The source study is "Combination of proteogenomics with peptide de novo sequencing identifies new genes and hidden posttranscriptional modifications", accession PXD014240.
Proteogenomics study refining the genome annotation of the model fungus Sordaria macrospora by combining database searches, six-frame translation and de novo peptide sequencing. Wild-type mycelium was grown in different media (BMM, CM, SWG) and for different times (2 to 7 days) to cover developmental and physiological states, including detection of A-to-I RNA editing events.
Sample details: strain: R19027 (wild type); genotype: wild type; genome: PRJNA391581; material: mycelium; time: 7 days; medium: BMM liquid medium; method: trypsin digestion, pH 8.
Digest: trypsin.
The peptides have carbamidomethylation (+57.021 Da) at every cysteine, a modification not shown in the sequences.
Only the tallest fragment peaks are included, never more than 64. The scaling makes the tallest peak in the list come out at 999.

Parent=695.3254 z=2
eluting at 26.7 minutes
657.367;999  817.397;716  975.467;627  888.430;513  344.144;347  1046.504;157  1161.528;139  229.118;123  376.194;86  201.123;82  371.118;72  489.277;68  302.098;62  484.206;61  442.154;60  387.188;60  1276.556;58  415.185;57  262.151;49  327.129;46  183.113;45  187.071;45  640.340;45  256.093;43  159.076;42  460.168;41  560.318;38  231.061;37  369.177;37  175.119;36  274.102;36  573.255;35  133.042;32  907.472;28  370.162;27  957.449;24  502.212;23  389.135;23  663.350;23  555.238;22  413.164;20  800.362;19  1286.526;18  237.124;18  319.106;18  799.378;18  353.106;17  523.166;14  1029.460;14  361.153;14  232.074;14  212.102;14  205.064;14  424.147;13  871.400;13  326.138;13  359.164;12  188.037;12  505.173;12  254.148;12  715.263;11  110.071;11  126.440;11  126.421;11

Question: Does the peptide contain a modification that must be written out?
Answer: None to report.

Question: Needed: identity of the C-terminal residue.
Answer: The residue is arginine (R).

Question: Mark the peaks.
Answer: [(175.119, "y1"), (262.151, "y2"), (376.194, "y3"), (489.277, "y4"), (560.318, "y5"), (657.367, "y6"), (817.397, "y7"), (888.430, "y8"), (975.467, "y9"), (1046.504, "y10"), (1161.528, "y11"), (1276.556, "y12"), (229.118, "b2"), (344.144, "b3"), (415.185, "b4"), (502.212, "b5"), (573.255, "b6"), (359.164, "y3-NH3"), (640.340, "y6-NH3"), (871.400, "y8-NH3"), (957.449, "y9-H2O"), (326.138, "b3-H2O"), (484.206, "b5-H2O"), (555.238, "b6-H2O"), (201.123, "a2"), (387.188, "a4"), (159.076, "internal AS"), (187.071, "internal DA"), (231.061, "internal DD"), (232.074, "internal AC"), (256.093, "internal DAS-H2O"), (274.102, "internal DAS"), (302.098, "internal DDA"), (319.106, "internal SAC"), (133.042, "C(cam) immonium")]

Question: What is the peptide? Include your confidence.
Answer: LDDASACPALNSR
Posterior probability: 0.99

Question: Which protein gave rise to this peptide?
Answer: Uncharacterized protein (SMACR_03617, A0A8S8ZZ68), residues 66 to 78.

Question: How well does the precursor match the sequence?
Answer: m/z calculated: 695.3250. Resulting error: +0.6 ppm.

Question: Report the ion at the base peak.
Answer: For m/z 657.367, the assignment is y6: the last 6 residues (PALNSR), charge 1+.